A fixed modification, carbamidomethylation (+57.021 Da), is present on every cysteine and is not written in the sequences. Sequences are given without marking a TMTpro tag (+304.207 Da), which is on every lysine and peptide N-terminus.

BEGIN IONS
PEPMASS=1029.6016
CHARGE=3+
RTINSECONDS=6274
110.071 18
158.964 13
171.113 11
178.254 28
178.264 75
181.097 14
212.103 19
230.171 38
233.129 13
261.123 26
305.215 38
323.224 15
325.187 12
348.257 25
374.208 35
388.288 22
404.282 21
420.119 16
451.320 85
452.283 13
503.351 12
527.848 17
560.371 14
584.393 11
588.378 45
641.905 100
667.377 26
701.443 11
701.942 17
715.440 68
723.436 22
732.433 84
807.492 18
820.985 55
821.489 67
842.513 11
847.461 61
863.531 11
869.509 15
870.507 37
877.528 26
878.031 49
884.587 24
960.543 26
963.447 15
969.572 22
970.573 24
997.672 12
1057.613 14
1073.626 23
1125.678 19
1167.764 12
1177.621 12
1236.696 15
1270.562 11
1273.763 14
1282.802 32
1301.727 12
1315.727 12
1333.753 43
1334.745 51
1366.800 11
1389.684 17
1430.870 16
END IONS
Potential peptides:
1. FKLGLDFPNLPYLIDGSHK (99%)
PTMs: only the fixed ones | Molecular formula: C128[13C]21H231N27[15N]6O36 | Calculated monoisotopic mass: 3085.7786 Da | Error: +1.4 ppm | Matched intensity: 62% | Cleavages seen: 16 of 18 | Observed mass: 3085.783 Da
Ion assignments: 451.320 y1, 588.378 y2, 732.433 y4, 847.461 y5, 960.543 y6, 1073.626 y7, 1236.696 y8, 1333.753 y9, 667.377 y9 2+, 452.283 b1, 884.587 b2, 997.672 b3, 527.848 b4 2+, 1167.764 b5, 584.393 b5 2+, 1282.802 b6, 641.905 b6 2+, 715.440 b7 2+, 820.985 b9 2+, 877.528 b10 2+, 1315.727 y9-H2O, 171.113 int LG, 212.103 int PN, 233.129 int PY-CO, 261.123 int PY, 325.187 int PNL, 374.208 int LPY, 110.071 imm. H, 305.215 tag ion, 821.489 b9 2+ isotope, 878.031 b10 2+ isotope

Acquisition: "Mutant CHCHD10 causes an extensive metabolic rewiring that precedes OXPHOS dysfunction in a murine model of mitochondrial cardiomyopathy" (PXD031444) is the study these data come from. The sample was prepared from Mus musculus. Cleavage enzyme: trypsin. Measured on Orbitrap Fusion Lumos (HCD).